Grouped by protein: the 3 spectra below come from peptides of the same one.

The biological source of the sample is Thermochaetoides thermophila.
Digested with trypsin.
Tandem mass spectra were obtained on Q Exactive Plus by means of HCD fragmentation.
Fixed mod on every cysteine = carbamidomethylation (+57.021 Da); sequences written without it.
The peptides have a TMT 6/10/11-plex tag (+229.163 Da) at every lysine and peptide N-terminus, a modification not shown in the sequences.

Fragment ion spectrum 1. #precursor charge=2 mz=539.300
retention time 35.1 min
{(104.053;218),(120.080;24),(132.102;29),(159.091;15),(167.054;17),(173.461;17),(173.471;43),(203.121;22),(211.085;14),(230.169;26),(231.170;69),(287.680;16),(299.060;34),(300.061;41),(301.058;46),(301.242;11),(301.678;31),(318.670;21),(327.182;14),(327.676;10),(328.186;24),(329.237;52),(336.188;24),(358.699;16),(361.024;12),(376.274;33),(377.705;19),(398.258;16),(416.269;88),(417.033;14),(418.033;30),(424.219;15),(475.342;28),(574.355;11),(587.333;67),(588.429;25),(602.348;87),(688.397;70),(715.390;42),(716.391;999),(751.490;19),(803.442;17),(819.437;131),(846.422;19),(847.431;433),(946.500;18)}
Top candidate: VSWNMVL
Probability: 99%
Competing matches: none found
Marked peaks:
mz,ion
104.053,imm M
132.102,y1
159.091,imm W
230.169,intact tag
231.170,y2
301.242,a1
329.237,b1
398.258,b2-H2O
416.269,b2
574.355,a3
602.348,b3
688.397,a4
716.391,b4
819.437,a5
847.431,b5
946.500,b6

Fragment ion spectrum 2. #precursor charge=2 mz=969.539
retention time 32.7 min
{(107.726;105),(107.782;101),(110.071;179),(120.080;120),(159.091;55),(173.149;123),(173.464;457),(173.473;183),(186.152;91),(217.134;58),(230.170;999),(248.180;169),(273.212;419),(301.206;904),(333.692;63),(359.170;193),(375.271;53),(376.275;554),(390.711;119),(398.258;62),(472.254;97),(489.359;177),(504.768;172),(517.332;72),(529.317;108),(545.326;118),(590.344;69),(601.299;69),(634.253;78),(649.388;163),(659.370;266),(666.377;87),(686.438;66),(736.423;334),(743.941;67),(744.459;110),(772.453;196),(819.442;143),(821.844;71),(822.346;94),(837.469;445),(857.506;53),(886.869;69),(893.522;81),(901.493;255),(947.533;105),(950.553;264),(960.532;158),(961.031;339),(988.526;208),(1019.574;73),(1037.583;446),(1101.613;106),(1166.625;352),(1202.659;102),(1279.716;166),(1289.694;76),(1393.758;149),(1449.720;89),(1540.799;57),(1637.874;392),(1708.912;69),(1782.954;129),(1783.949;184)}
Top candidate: APFNLESLTSCIK
Probability: 99%
Competing matches: none found
Marked peaks:
mz,ion
120.080,imm F
230.170,intact tag
273.212,a1
301.206,b1
359.170,internal-PFN
376.275,y1
398.258,b2
472.254,internal-PFNL
489.359,y2
517.332,a3
545.326,b3
601.299,internal-PFNLE
649.388,y3
659.370,b4
736.423,y4
744.459,a5
772.453,b5
819.442,y12++
837.469,y5
901.493,b6
950.553,y6
960.532,parent-H2O++
961.031,parent-NH3++
988.526,b7
1019.574,y7-H2O
1037.583,y7
1101.613,b8
1166.625,y8
1202.659,b9
1279.716,y9
1289.694,b10
1393.758,y10
1449.720,b11
1637.874,y12

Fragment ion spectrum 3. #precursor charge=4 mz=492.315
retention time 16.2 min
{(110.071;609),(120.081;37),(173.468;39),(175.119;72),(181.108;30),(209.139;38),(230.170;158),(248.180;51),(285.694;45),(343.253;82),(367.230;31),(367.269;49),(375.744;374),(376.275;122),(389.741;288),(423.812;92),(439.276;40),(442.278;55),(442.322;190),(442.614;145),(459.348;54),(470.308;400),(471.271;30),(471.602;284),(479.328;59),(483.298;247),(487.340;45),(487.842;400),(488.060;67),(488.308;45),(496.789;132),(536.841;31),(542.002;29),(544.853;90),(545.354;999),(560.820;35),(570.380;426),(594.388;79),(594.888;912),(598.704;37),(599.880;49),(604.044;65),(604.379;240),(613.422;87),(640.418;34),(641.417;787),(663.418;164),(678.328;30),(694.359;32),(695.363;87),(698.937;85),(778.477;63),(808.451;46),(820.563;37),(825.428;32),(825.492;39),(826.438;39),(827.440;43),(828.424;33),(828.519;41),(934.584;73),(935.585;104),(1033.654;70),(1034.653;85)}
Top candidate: LVQAHVDQLKK
Probability: 99%
Competing matches: none found
Marked peaks:
mz,ion
110.071,imm H
230.170,intact tag
343.253,b1
367.269,y2++
376.275,y1
389.741,b5++
423.812,y3++
439.276,b6++
442.322,b2
442.614,y7+++
479.328,y4-NH3++
487.842,y4++
488.060,parent-NH3++++
488.308,parent-NH3++++ 13C
496.789,b7++
536.841,y5-NH3++
542.002,y10+++
545.354,y5++
560.820,b8++
570.380,b3
594.888,y6++
613.422,a4
641.417,b4
663.418,y7++
698.937,y8++
778.477,b5

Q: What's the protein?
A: Reverse transcriptase domain-containing protein (CTHT_0008870, G0S062, Chaetomium thermophilum).

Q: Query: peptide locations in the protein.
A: APFNLESLTSCIK (212-224), LVQAHVDQLKK (626-636), VSWNMVL (908-914).

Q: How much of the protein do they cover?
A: covered=31; length=914 residues; coverage=3%